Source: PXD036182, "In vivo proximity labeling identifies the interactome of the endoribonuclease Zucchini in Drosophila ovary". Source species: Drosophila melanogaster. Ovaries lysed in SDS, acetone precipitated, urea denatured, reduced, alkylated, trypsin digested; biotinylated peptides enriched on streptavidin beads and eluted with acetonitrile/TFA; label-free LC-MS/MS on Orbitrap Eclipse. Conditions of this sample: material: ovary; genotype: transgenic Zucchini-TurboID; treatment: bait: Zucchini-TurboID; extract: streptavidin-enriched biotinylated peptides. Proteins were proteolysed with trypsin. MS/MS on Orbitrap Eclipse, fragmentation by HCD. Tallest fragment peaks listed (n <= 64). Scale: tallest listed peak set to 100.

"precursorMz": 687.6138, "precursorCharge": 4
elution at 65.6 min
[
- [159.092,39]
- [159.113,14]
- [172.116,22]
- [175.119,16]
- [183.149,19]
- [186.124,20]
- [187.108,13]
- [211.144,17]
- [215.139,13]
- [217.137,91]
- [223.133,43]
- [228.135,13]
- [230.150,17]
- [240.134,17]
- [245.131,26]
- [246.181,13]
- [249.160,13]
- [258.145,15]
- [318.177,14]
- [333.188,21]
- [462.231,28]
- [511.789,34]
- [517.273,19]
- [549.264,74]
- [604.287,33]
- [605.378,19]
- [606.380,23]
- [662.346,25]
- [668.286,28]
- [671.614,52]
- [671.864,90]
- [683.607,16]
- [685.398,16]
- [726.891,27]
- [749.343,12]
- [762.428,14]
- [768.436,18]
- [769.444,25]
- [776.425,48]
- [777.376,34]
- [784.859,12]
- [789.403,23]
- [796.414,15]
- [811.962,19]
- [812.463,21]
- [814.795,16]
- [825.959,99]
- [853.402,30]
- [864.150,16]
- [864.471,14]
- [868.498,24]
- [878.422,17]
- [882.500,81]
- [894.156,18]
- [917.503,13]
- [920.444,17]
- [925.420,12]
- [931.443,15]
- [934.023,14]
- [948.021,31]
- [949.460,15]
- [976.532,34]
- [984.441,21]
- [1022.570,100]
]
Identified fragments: 175.119 y1; 668.286 y5; 853.402 y7; 984.441 y8; 549.264 y9 2+; 726.891 b13 2+; 776.425 b14 2+; 825.959 b15 2+; 882.500 b16 2+; 948.021 b17 2+; 976.532 b18 2+; 604.287 y5-CH4SO; 789.403 y7-CH4SO; 920.444 y8-CH4SO; 925.420 b8-NH3; 671.614 prec-CH4SO 4+; 671.864 prec-CH4SO 4+ isotope
Leading candidate: (pyro)-QMQNIRTSLRGLAVVLMGKNTM(ox)MR
Est. probability: 0.50
Also possible: (pyro)-QMQNIRTSLRGLAVVLMGKNTMM(ox)R, 0.40
The fragments leave the site open.
Protein: Large ribosomal subunit protein uL10 (RpLP0, P19889)
Location: 39-62
Species: Drosophila melanogaster
Neutral mass: 2746.426 Da
Further peaks fit a co-eluting peptide: MLYSSSFDALKKSLVGVQKYIQATDLSEASR, charge 5, m/z 687.96; its peaks: 245.131 b2; 333.188 y3; 462.231 y4; 662.346 y6; 777.376 y7; 878.422 y8; 949.460 y9